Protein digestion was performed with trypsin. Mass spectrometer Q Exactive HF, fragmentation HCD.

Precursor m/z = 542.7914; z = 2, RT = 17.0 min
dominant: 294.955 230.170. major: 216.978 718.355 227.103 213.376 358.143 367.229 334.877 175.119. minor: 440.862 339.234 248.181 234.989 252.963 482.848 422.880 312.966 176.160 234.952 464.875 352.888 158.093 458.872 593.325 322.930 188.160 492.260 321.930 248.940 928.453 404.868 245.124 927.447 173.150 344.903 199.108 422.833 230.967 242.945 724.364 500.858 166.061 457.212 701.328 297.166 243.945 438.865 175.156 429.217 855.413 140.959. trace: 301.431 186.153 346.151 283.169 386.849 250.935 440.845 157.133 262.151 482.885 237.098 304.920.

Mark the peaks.
mz,ion
158.093,y1-NH3+
175.119,y1+
230.170,tag ion
245.124,y2-NH3+
262.151,y2+
339.234,a1+
367.229,b1+
492.260,y4+
593.325,b3+
701.328,y6-NH3+
718.355,y6+
724.364,b4+

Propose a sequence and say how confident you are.
(tmt)-HPEMVSR [near certain, 98%]